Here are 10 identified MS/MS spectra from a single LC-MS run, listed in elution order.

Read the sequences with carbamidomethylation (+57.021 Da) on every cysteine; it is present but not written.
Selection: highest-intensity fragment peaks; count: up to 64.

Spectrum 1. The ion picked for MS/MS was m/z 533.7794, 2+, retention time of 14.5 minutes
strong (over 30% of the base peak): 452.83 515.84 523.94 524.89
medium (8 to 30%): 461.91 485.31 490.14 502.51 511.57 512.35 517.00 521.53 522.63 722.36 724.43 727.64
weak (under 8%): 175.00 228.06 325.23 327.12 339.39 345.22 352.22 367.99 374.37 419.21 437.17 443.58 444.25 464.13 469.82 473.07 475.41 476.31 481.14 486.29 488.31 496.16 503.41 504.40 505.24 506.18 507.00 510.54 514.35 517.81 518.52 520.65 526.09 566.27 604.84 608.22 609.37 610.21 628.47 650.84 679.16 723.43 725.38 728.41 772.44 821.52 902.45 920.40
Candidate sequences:
- GSTVNSFAGVK 0.99
What each peak is:
452.83,y9-18^2+
524.89,prec-18^2+
722.36,y7
521.53,y5
461.91,y9^2+
327.12,b4-18
723.43,y7 iso1
920.40,b10
374.37,y4
902.45,b10-18
345.22,b4

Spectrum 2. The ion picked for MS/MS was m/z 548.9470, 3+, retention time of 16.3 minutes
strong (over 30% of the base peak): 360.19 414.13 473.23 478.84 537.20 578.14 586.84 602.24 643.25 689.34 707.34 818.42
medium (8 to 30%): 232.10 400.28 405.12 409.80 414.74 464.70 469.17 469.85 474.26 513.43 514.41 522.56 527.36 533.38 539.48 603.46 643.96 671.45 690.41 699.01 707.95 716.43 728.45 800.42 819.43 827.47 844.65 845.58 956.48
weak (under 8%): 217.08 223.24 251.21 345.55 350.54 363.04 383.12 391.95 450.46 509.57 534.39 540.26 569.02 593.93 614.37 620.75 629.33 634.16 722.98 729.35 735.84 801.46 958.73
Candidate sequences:
- QREVTGGVESELQGR 0.99
What each peak is:
586.84,b11^2+
478.84,b9^2+
473.23,y4
689.34,y6
707.34,b13^2+
360.19,y3
643.25,b12^2+
414.13,b3 or b8^2+
602.24,y5
818.42,y7
522.56,b10^2+
513.43,b10-18^2+ or b4
827.47,b8
232.10,y2
690.41,y6 iso1
728.45,b7
469.85,b9-18^2+
409.80,y7^2+
800.42,y7-18
956.48,b9
819.43,y7 iso1
474.26,y4 iso1
735.84,b14^2+
614.37,b5
801.46,y7-18 iso1
729.35,b7 iso1

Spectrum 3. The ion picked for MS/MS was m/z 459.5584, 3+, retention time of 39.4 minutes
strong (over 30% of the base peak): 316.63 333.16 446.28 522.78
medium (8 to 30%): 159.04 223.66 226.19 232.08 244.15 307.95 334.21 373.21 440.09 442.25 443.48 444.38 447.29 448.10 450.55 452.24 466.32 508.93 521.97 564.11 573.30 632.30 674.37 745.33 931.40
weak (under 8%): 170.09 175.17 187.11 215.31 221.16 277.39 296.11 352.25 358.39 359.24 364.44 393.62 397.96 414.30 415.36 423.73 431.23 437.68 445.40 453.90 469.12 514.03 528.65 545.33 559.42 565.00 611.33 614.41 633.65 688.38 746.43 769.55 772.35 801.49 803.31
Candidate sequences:
- DKWDEAWITGR 0.99
What each peak is:
446.28,y4
333.16,y3
522.78,b8^2+
316.63,y5^2+
632.30,y5
373.21,b6^2+
223.66,y4^2+
745.33,b6
931.40,b7
232.08,y2
226.19,b2-18
573.30,b9^2+
447.29,y4 iso1
466.32,b7^2+
674.37,b5
244.15,b2
159.04,W immonium
352.25,y6^2+
746.43,b6 iso1
545.33,b4
175.17,y1

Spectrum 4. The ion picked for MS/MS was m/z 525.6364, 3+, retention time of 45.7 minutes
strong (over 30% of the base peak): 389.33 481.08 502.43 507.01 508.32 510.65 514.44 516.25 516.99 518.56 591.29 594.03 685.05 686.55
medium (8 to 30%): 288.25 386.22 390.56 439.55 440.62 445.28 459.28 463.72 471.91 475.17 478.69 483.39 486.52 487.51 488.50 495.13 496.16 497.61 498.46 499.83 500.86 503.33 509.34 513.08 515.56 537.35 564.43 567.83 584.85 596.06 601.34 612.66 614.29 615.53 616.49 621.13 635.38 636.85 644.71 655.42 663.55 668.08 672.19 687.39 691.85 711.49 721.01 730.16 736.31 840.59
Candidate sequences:
- KLTVSCAEALITLR 0.90
What each peak is:
502.43,y4
481.08,b9^2+
389.33,y3
594.03,b11^2+
686.55,y6
288.25,y2
615.53,y5
537.35,b10^2+
445.28,b8^2+
644.71,b12^2+
503.33,y4 iso1
687.39,y6 iso1

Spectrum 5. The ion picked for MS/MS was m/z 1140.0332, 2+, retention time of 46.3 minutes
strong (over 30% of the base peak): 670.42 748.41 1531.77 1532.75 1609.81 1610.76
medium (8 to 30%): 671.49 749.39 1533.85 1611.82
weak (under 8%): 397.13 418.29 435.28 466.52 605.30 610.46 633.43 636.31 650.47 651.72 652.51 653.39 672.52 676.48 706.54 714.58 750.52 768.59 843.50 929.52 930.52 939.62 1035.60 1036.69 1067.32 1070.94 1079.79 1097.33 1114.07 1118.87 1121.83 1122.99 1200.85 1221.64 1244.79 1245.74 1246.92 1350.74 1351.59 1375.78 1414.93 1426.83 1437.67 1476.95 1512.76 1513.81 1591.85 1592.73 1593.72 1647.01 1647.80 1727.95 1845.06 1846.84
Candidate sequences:
- YRDVVDGTEWESGDPLGEVR 0.90
What each peak is:
670.42,y6
748.41,b6
1609.81,b14
1610.76,b14 iso1
1531.77,y14
1532.75,y14 iso1
671.49,y6 iso1
749.39,b6 iso1
1350.74,b11
1513.81,y14-18
929.52,y9
1035.60,b9
1351.59,b11 iso1
435.28,b3
1244.79,y11
633.43,b5
1221.64,b10
418.29,b3-17
1036.69,b9 iso1
768.59,y7-17
1245.74,y11 iso1
1592.73,b14-17
653.39,y6-17
1591.85,b14-18
605.30,a5
930.52,y9 iso1
1437.67,b12
1593.72,b14-17 iso1

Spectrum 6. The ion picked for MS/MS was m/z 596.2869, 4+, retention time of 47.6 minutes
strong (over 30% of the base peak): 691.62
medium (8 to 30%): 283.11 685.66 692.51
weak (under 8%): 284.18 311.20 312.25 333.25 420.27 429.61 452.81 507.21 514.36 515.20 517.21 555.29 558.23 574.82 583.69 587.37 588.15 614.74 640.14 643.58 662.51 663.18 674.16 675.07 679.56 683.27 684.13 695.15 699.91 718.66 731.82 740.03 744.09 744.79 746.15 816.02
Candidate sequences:
- FYSGSLESILHDTDRHYWR 0.90
What each peak is:
691.62,y17^3+
685.66,y17-18^3+
283.11,a2
311.20,b2
662.51,y16^3+
507.21,y3-17

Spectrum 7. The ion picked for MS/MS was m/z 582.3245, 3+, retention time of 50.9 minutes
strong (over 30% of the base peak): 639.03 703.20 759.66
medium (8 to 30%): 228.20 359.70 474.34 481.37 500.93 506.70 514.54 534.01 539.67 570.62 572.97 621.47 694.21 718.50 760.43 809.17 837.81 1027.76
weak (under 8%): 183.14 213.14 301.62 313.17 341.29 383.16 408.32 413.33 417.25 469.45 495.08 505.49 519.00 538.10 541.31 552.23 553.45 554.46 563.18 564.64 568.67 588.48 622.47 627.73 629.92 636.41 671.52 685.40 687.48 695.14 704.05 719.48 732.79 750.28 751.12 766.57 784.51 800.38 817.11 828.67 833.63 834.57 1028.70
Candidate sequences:
- AGVIQTTLKDPFDALR 0.99
What each peak is:
759.66,y13^2+
703.20,y12^2+
639.03,y11^2+
514.54,b10^2+
718.50,y6
837.81,y15^2+
694.21,b13^2+ or y12-18^2+
809.17,y14^2+
481.37,y8^2+
1027.76,b10
474.34,y4
228.20,b3
570.62,b6
621.47,y5
833.63,y7
538.10,y9^2+
719.48,y6 iso1
766.57,b8-18
469.45,b5
563.18,b11^2+
588.48,y10^2+
784.51,b8
622.47,y5 iso1
1028.70,b10 iso1
671.52,b7

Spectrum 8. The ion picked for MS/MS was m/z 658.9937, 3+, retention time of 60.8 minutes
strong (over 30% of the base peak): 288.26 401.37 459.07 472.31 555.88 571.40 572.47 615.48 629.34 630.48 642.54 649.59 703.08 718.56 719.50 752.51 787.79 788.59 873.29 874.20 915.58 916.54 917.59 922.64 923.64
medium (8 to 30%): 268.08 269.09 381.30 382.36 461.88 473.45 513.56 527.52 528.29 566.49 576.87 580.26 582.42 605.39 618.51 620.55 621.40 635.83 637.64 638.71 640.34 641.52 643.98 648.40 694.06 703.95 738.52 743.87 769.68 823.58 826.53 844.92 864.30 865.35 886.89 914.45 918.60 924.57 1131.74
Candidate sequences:
- VMPHCNGGAEGFFVALLR 0.99
What each peak is:
571.40,y5
472.31,y4
629.34,b12^2+
718.56,y6
873.29,y16^2+
703.08,b13^2+
752.51,b14^2+
555.88,b11^2+
401.37,y3
572.47,y5 iso1
787.79,b15^2+
922.64,y8
288.26,y2
719.50,y6 iso1
527.52,b10^2+
694.06,b13-18^2+
473.45,y4 iso1
461.88,y8^2+

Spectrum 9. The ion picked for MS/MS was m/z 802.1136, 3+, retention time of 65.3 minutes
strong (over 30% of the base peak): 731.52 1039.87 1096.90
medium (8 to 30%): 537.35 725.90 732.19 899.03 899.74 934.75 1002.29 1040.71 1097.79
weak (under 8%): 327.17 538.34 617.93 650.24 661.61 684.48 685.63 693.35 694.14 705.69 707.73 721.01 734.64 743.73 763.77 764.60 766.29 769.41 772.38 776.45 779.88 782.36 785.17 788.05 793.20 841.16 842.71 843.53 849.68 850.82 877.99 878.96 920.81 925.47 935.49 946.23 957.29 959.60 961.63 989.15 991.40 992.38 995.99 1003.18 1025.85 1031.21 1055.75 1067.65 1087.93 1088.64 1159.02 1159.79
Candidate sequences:
- VLNPLAIDDYKWDQLVVFKK 0.90
What each peak is:
1039.87,y17^2+
1096.90,y18^2+
731.52,y18^3+
934.75,y15^2+
537.35,b5
899.03,y14^2+
538.34,b5 iso1
327.17,b3
785.17,y12^2+

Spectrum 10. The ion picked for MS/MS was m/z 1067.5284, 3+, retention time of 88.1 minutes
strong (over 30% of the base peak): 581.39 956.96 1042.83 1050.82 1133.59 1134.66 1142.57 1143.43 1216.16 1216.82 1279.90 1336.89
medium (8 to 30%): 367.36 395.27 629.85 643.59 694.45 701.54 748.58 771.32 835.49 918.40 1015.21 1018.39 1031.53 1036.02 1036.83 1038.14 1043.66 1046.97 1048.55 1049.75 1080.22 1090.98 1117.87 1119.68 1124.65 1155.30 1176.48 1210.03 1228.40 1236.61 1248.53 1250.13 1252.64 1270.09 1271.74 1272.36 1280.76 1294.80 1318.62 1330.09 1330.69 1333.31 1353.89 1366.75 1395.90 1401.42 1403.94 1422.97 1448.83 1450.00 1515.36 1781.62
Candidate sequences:
- AEAEELQFQAGDMILDVAGYSLHSLSHLR 0.90
What each peak is:
1042.83,y19^2+
1279.90,y23^2+
1142.57,y21^2+
956.96,y17^2+
1117.87,b10
1270.09,y11
643.59,b6
1049.75,y9
1422.97,y13-17

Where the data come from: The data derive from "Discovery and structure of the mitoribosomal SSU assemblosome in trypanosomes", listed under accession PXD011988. Sample from Trypanosoma brucei brucei TREU927. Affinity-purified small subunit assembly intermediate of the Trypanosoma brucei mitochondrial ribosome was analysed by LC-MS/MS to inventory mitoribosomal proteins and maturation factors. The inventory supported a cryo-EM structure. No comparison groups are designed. Recorded for this sample: strain: TREU927; material: affinity-purified mitoribosomal small subunit assembly intermediate. The proteins had been digested by trypsin. Mass spectrometer: LTQ Orbitrap Elite. The fragment scans are low resolution (about ±0.5 m/z).